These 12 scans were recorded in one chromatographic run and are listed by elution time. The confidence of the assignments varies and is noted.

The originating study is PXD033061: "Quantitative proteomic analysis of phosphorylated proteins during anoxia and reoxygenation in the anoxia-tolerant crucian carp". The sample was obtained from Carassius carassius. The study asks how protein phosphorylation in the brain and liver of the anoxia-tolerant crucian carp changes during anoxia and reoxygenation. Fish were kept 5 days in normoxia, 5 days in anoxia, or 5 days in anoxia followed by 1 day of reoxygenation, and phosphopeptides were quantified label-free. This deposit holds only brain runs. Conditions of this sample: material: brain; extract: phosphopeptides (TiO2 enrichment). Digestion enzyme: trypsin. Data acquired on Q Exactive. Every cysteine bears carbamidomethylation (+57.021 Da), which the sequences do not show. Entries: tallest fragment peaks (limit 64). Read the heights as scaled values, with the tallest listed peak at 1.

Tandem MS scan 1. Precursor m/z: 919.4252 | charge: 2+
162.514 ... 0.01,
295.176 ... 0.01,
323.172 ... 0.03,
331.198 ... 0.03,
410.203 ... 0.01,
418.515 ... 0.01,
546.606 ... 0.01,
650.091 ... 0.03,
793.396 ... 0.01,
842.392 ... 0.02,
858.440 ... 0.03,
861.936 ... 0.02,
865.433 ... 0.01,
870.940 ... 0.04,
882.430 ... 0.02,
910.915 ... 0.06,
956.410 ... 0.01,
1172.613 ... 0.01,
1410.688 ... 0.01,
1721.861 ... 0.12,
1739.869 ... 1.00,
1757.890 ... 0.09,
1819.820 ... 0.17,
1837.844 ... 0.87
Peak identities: y3+ at 331.198 | y17++ at 842.392 | b4+ at 323.172 | b5+ at 410.203 | b10+ at 882.430 | y9-H3PO4+ at 858.440 | y17-H3PO4++ at 793.396 | a4+ at 295.176 | precursor-NH3++ at 910.915 | precursor+ at 1837.844
Leading candidate: PGPASSATNVGASSRS(+79.97)PSK
P(correct): 0.55
Other candidates: PGPASSATNVGAS(+79.97)SRSPSK, 0.15; PGPASSATNVGASS(+79.97)RSPSK, 0.15
The doubt is over which residue is modified.
From protein: Protein transport protein Sec61 subunit beta (LOC113116634, A0A6P6R4H3)

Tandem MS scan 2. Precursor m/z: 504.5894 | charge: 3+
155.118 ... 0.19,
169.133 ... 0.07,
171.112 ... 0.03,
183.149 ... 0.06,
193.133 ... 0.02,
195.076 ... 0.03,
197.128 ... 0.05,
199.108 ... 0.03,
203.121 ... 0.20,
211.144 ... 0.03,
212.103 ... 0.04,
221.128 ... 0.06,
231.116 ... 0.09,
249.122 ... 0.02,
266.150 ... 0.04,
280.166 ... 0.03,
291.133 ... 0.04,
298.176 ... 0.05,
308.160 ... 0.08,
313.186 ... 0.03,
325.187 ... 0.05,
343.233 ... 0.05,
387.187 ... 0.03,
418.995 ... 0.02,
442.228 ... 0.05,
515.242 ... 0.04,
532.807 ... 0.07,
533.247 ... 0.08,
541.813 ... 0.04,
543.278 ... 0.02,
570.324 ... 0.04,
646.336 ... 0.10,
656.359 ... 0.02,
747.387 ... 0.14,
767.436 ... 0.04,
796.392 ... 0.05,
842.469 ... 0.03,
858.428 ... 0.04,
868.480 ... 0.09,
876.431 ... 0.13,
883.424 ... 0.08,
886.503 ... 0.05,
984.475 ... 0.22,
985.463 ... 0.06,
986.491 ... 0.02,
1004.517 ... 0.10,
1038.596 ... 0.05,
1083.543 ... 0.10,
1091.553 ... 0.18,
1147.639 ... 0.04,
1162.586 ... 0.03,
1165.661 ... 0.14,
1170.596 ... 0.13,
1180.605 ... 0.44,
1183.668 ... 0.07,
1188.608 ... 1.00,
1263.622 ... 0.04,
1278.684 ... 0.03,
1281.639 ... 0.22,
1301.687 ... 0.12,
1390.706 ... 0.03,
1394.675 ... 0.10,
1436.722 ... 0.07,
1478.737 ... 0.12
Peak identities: y3+ at 343.233 | y7+ at 796.392 | y8+ at 883.424 | y9+ at 984.475 | y10+ at 1083.543 | y11+ at 1180.605 | y12+ at 1281.639 | b2+ at 231.116 | y9-H3PO4+ at 886.503 | y11-H2O+ at 1162.586 | y11-H3PO4++ at 541.813 | y12-H3PO4+ at 1183.668 | y12-H2O+ at 1263.622 | y13-H2O+ at 1394.675 | a2+ at 203.121 | int TPV-H2O at 280.166 | int TPV at 298.176 | int PVTSG at 442.228 | int PVTSGK at 570.324
Leading candidate: VMTPVTSGKTS(+79.97)PVK
P(correct): 0.85
Other candidates: VMTPVTSGKT(+79.97)SPVK, 0.10
The doubt is over which residue is modified.

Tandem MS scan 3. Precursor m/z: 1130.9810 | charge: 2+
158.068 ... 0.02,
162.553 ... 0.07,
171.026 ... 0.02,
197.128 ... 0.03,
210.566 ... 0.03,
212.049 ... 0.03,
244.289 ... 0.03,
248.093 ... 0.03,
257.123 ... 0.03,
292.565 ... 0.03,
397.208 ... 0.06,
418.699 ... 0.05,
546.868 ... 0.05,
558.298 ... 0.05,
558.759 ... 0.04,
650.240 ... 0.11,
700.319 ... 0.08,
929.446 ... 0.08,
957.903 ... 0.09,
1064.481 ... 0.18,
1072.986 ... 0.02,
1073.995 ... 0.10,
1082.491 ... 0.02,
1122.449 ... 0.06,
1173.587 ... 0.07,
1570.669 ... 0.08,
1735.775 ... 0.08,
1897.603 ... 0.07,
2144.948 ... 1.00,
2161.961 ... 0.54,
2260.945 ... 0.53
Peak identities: y3+ at 397.208 | y6+ at 700.319 | y8+ at 929.446 | b5+ at 558.298 | b2-H2O+ at 197.128 | precursor-NH3++ at 1122.449 | precursor+ at 2260.945
Leading candidate: LTQQSSS(+79.97)FEEDTKSTDSYK
P(correct): 0.20
Other candidates: LTQQSS(+79.97)SFEEDTKSTDSYK, 0.15; LT(+79.97)QQSSSFEEDTKSTDSYK, 0.10; LTQQS(+79.97)SSFEEDTKSTDSYK, 0.05
The doubt is over which residue is modified.

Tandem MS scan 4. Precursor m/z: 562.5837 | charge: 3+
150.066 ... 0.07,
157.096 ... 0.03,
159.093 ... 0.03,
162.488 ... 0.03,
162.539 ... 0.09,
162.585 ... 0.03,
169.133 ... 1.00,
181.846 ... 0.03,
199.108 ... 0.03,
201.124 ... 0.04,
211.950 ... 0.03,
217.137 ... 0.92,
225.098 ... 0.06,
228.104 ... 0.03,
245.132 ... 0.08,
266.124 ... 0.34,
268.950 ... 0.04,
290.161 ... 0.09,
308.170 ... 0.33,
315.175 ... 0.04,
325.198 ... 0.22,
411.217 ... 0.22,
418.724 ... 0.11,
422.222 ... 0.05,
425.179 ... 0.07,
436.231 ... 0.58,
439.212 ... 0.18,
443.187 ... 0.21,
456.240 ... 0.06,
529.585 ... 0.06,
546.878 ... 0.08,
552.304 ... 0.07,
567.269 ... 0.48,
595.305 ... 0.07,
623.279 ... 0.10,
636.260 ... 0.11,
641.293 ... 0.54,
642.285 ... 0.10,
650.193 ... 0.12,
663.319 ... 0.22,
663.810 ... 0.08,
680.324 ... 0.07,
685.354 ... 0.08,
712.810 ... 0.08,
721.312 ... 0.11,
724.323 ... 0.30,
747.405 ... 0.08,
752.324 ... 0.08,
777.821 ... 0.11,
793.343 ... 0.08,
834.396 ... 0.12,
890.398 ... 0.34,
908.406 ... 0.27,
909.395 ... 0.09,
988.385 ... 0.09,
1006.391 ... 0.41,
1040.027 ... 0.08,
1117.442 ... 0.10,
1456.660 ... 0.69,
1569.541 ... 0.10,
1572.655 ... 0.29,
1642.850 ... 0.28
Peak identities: y4+ at 443.187 | y6+ at 641.293 | y9+ at 1006.391 | y11++ at 636.260 | y13++ at 721.312 | y14+ at 1572.655 | b2+ at 245.132 | b5+ at 552.304 | y4-H2O+ at 425.179 | y6-H2O+ at 623.279 | y7-H3PO4+ at 724.323 | y9-H3PO4+ at 908.406 | y9-H2O+ at 988.385 | y14-H2O++ at 777.821 | a2+ at 217.137 | int GLHQ at 436.231 | int MGLH at 439.212
Leading candidate: IMGLHQPST(+79.97)PTHSAE
P(correct): 0.95
Other candidates: IMGLHQPS(+79.97)TPTHSAE, 0.05
The doubt is over which residue is modified.
From protein: Dual specificity mitogen-activated protein kinase kinase 2 (LOC113039644, A0A6P6J1G5)

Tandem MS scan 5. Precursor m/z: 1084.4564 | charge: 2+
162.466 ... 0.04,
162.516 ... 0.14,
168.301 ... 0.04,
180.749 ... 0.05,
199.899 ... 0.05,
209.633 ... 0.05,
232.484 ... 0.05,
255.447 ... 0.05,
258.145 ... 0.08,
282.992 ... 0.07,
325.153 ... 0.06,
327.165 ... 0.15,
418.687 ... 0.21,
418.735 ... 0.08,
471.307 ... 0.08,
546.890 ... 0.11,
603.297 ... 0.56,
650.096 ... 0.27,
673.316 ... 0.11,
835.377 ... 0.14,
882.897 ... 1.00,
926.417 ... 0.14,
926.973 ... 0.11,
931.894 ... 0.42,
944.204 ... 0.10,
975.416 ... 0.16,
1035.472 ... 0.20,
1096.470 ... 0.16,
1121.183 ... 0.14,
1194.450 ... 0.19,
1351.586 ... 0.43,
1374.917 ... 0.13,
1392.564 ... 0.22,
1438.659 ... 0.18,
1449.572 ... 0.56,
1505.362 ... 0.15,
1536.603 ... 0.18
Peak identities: y5+ at 603.297 | y10+ at 1194.450 | y12+ at 1392.564 | y13+ at 1449.572 | y14+ at 1536.603 | y17++ at 931.894 | y18++ at 975.416 | y2-H2O+ at 258.145 | y7-H3PO4+ at 835.377 | y10-H3PO4+ at 1096.470 | y13-H3PO4+ at 1351.586 | y14-H3PO4+ at 1438.659 | y17-H3PO4++ at 882.897 | y18-H3PO4++ at 926.417 | precursor-H3PO4++ at 1035.472 | int PTQ at 327.165
Leading candidate: FASPTQSGPTSSSYS(+79.97)PTEEK
P(correct): 0.85
From protein: LOW QUALITY PROTEIN: microtubule-associated protein 1A-like (LOC113106275, A0A6P6PRR7)

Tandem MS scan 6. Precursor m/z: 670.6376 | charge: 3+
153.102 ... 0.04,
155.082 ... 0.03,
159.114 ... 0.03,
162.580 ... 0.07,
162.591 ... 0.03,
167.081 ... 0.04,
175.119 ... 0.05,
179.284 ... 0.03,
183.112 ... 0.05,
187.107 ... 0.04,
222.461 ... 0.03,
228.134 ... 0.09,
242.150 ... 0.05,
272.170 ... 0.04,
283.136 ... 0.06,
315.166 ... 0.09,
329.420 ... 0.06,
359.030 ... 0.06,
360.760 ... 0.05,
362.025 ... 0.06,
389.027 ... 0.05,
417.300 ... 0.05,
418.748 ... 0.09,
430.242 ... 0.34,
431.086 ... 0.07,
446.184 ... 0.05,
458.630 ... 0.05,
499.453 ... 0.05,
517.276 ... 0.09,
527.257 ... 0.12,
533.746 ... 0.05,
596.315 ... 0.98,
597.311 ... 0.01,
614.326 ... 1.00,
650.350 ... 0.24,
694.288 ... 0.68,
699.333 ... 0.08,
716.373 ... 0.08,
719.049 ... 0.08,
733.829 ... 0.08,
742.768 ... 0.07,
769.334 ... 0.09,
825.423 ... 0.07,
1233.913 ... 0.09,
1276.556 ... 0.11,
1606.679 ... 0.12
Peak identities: y1+ at 175.119 | y4+ at 430.242 | y6+ at 694.288 | b2+ at 228.134 | b3+ at 315.166 | y6-H3PO4+ at 596.315 | b7-NH3+ at 699.333 | int GP at 155.082 | int SV-CO at 159.114 | int SV at 187.107 | int QL at 242.150
Leading candidate: INSVSSQLSDGPMPS(+79.97)PSAR
P(correct): 0.65
Other candidates: INSVSSQLS(+79.97)DGPMPSPSAR, 0.20
The doubt is over which residue is modified.

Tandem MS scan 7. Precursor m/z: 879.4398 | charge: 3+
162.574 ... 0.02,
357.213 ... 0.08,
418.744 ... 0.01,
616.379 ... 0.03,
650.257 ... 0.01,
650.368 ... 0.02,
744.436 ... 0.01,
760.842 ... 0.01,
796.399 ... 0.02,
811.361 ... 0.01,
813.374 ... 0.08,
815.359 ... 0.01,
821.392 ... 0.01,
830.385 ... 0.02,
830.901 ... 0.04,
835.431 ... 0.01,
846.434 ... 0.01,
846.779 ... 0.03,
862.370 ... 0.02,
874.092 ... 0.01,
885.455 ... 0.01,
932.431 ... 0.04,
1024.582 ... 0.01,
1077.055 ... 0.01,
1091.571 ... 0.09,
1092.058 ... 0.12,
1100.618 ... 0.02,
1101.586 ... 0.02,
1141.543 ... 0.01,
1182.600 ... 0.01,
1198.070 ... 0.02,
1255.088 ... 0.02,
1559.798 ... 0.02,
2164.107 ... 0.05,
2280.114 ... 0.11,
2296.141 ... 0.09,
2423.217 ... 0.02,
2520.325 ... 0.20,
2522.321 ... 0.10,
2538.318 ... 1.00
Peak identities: y6+ at 616.379 | y7+ at 744.436 | y10+ at 1100.618 | y20+ at 2280.114 | y21++ at 1198.070 | b3+ at 357.213 | y16-NH3++ at 885.455 | y20-H3PO4++ at 1091.571 | b22-H3PO4++ at 1182.600 | precursor-H3PO4+++ at 846.779
Leading candidate: KLDPT(+79.97)QSSSRENLLNEQGSIALR
P(correct): 0.25
Other candidates: KLDPTQSSS(+79.97)RENLLNEQGSIALR, 0.25; KLDPTQS(+79.97)SSRENLLNEQGSIALR, 0.20; KLDPTQSS(+79.97)SRENLLNEQGSIALR, 0.20
The doubt is over which residue is modified.

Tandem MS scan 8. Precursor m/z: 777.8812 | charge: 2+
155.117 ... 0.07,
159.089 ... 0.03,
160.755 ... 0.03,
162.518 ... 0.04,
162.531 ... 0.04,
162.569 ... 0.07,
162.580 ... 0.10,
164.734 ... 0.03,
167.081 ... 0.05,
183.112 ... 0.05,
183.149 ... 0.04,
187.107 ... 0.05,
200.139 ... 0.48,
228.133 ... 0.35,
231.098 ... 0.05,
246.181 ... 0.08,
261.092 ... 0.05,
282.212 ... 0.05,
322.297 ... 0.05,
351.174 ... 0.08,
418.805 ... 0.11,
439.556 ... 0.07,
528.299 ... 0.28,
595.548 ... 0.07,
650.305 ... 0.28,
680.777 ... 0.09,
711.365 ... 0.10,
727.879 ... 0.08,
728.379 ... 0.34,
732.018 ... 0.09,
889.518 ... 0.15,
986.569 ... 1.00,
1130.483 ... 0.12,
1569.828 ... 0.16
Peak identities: y2+ at 246.181 | y8+ at 889.518 | y9+ at 986.569 | b2+ at 228.133 | y10-H3PO4++ at 528.299 | a2+ at 200.139
Leading candidate: NISSS(+79.97)PPGYNLVVK
P(correct): 0.85

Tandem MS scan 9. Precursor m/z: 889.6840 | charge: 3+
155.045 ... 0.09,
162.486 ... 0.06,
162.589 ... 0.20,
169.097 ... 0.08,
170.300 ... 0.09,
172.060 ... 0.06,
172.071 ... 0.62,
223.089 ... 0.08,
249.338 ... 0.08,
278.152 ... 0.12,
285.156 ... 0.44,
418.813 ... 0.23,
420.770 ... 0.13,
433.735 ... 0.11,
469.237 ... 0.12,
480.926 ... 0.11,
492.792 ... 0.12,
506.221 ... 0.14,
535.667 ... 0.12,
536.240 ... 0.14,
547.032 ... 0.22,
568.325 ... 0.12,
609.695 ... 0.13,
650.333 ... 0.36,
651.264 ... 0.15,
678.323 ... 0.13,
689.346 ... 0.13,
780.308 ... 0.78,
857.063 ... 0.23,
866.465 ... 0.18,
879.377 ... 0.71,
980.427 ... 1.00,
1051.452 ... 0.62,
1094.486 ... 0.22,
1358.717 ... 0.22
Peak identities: y2+ at 278.152 | y4+ at 536.240 | y5+ at 651.264 | y6+ at 780.308 | y7+ at 879.377 | y8+ at 980.427 | y9+ at 1051.452 | b2+ at 172.071 | b3+ at 285.156 | b5+ at 469.237 | b2-NH3+ at 155.045 | int PA at 169.097
Leading candidate: GNLPSPALES(+79.97)SDS(+79.97)SNATVEDEEMK
P(correct): 0.15
Other candidates: GNLPSPALESS(+79.97)DS(+79.97)SNATVEDEEMK, 0.15; GNLPSPALES(+79.97)S(+79.97)DSSNATVEDEEMK, 0.10; GNLPS(+79.97)PALESSDS(+79.97)SNATVEDEEMK, 0.10
The doubt is over which residue is modified.

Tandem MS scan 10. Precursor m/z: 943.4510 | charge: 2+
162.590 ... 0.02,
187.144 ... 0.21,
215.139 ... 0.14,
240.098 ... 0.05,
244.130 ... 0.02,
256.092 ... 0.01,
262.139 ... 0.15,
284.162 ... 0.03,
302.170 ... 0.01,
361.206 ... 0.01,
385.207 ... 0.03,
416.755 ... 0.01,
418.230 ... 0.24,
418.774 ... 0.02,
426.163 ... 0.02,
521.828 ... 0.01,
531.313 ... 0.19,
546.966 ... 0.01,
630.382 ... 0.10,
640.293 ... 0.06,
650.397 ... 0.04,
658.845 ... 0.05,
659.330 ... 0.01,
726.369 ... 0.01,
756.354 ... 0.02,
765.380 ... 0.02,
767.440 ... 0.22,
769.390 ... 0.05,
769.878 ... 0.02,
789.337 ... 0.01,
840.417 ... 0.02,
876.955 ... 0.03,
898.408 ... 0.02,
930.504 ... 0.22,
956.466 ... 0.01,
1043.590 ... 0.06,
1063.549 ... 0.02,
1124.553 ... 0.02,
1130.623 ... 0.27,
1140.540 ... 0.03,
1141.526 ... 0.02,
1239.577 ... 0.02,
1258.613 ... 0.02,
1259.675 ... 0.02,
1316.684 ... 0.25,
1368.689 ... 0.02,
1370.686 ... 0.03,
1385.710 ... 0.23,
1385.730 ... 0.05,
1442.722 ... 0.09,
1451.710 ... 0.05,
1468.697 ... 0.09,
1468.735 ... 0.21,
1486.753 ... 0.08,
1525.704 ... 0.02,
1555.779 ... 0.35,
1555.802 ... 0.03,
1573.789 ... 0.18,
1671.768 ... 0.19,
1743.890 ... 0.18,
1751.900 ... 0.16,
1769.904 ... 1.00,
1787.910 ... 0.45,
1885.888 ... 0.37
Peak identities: y2+ at 262.139 | y3+ at 361.206 | y4+ at 418.230 | y5+ at 531.313 | y6+ at 630.382 | y7+ at 767.440 | y8+ at 930.504 | y9+ at 1043.590 | y10+ at 1130.623 | y11+ at 1259.675 | y12+ at 1316.684 | y12++ at 658.845 | y15+ at 1671.768 | b2+ at 215.139 | b3+ at 302.170 | b14+ at 1525.704 | y2-H2O+ at 244.130 | y13-H3PO4+ at 1385.710 | y14-H3PO4+ at 1486.753 | y15-H3PO4+ at 1573.789 | b3-H2O+ at 284.162 | b4-H2O+ at 385.207 | b13-H3PO4+ at 1370.686 | a2+ at 187.144 | precursor+ at 1885.888
Leading candidate: TLSTS(+79.97)GESLYHVLGVDK
P(correct): 0.80
Other candidates: TLST(+79.97)SGESLYHVLGVDK, 0.20
The doubt is over which residue is modified.
From protein: DnaJ homolog subfamily C member 5 (LOC113076448, A0A6P6N773)

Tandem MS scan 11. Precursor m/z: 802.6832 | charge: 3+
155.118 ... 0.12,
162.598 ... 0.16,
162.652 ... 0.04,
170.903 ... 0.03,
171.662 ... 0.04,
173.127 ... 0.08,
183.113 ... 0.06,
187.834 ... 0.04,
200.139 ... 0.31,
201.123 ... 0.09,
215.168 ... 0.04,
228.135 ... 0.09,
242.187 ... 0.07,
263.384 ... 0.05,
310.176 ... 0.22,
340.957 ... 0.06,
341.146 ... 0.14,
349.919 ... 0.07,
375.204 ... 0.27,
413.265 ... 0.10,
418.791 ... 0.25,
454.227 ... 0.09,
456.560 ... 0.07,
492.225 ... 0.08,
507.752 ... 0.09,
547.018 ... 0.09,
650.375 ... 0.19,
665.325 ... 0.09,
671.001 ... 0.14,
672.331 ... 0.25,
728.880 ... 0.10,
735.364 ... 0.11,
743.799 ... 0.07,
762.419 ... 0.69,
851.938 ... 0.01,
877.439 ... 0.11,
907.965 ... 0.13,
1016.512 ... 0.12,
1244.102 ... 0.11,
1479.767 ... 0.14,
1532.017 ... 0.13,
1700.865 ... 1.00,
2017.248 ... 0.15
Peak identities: y2+ at 310.176 | y7+ at 762.419 | y8+ at 877.439 | y9++ at 507.752 | y12++ at 672.331 | y13++ at 728.880 | y15+ at 1700.865 | y16++ at 907.965 | b2+ at 201.123 | b2-H2O+ at 183.113 | a2+ at 173.127
Leading candidate: ISS(+79.97)GS(+79.97)NPFLDITHDPNAAVYK
P(correct): 0.40
Other candidates: IS(+79.97)S(+79.97)GSNPFLDITHDPNAAVYK, 0.40; IS(+79.97)SGS(+79.97)NPFLDITHDPNAAVYK, 0.10
The doubt is over which residue is modified.
From protein: PH and SEC7 domain-containing protein 1-like isoform X1 (LOC113053975, A0A6P6KUM2)

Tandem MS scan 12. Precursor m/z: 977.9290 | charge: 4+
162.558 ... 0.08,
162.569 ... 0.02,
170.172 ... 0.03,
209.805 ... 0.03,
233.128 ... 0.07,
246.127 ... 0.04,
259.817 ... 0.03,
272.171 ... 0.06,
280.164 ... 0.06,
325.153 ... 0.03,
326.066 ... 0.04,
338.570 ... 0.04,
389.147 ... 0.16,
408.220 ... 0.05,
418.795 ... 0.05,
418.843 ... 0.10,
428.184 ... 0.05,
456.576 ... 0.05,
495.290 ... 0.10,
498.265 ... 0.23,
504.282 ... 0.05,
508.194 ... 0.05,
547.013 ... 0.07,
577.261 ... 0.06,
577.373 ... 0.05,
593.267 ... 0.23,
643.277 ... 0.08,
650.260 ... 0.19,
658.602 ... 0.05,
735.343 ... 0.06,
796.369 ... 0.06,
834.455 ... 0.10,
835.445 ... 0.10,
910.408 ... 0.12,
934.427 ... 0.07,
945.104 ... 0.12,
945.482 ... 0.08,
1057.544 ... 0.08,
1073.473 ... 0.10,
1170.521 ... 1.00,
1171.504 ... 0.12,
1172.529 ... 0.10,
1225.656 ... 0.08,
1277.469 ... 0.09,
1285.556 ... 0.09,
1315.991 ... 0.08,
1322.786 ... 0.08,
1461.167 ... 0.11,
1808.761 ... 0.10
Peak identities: y3+ at 408.220 | y6+ at 796.369 | y7+ at 910.408 | y8+ at 1073.473 | y9+ at 1170.521 | y10+ at 1285.556 | y10++ at 643.277 | b5+ at 593.267 | y4-NH3+ at 504.282 | y9-NH3++ at 577.261 | b5-H3PO4+ at 495.290 | int CLD at 389.147
Leading candidate: SKS(+79.97)PLPPLEEEDEEFDDTLVCLDPYNCDLNFK
P(correct): 0.40
Other candidates: S(+79.97)KSPLPPLEEEDEEFDDTLVCLDPYNCDLNFK, 0.15
The doubt is over which residue is modified.